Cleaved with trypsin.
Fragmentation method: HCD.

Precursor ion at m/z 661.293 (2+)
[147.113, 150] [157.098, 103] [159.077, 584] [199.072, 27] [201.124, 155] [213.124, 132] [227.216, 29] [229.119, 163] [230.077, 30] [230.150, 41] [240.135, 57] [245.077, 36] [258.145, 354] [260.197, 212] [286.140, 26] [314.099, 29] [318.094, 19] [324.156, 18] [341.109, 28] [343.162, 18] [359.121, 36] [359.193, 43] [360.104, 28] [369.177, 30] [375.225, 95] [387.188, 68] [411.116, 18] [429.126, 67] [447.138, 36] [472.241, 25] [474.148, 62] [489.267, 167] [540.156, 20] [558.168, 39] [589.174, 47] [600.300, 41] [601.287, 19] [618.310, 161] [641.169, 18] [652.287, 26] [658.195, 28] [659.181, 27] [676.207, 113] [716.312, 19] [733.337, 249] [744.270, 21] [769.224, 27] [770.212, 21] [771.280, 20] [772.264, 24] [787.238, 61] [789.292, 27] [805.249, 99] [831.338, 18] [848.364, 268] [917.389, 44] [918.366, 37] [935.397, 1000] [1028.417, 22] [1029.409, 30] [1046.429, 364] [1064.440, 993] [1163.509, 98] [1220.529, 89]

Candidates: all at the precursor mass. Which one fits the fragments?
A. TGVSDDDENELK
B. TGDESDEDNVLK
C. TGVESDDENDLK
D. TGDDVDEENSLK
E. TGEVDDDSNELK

TGVESDDENDLK, labeled C.

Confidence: firm, 99%
Ion assignments: 147.113 y1 | 157.098 internal GV | 159.077 b2 | 201.124 internal VE-CO | 229.119 internal VE | 230.077 internal ND | 230.150 a3 | 240.135 b3-H2O | 245.077 internal DE | 258.145 b3 | 260.197 y2 | 286.140 internal GVE | 318.094 internal SDD | 341.109 internal DEN-H2O | 343.162 internal NDL | 359.121 internal DEN | 359.193 a4 | 360.104 internal DDE | 369.177 b4-H2O | 375.225 y3 | 387.188 b4 | 447.138 internal ESDD | 472.241 y4-NH3 | 474.148 internal DDEN | 489.267 y4 | 600.300 y5-H2O | 601.287 y5-NH3 | 618.310 y5 | 652.287 parent-H2O 2+ | 716.312 y6-NH3 | 733.337 y6 | 831.338 y7-NH3 | 848.364 y7 | 917.389 y8-H2O | 918.366 y8-NH3 | 935.397 y8 | 1046.429 y9-H2O | 1064.440 y9 | 1163.509 y10 | 1220.529 y11